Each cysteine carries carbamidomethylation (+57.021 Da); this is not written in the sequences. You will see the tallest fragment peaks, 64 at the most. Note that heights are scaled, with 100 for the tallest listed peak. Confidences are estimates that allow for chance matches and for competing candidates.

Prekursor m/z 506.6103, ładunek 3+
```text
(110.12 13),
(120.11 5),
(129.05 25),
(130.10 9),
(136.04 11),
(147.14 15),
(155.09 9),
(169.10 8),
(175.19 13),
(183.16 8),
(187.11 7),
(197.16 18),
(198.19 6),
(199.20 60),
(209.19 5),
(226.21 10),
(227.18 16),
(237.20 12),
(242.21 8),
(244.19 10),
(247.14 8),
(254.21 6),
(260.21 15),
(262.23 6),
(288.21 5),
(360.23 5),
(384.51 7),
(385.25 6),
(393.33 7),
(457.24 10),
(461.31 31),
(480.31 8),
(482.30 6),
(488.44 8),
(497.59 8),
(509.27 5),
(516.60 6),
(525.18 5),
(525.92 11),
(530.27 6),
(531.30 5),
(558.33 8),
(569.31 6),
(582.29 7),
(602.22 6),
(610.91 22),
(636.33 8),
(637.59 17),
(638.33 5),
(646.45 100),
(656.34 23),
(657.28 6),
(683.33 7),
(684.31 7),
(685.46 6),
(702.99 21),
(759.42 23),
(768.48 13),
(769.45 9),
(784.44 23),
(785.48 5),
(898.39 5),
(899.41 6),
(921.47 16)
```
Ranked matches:
* IIAGLEHQSSGHIR (confidence 99%)
PTMs: none
Elemental formula: C65H108N22O20
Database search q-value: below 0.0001
Marked peaks:
immonium H	110.12
y(1)	175.19
a(2)	199.20
b(2)-H2O	209.19
b(2)	227.18
y(2)	288.21
y(8)²⁺	461.31
y(4)	482.30
y(9)²⁺	525.92
y(5)	569.31
y(10)²⁺	582.29
y(11)²⁺	610.91
y(6)-H2O	638.33
y(12)²⁺	646.45
y(6)	656.34
y(6) 13C	657.28
y(13)²⁺	702.99
y(7)	784.44
y(7) 13C	785.48
y(8)	921.47

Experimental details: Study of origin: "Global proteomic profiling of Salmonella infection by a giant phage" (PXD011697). Recorded for this sample: organism: Salmonella enterica serovar Typhimurium; material: cells; medium: M9CA medium with glucose. Proteins were cut into peptides with trypsin. Instrument = Orbitrap Fusion Lumos. Low-resolution MS/MS; allow 0.5 m/z on fragment masses.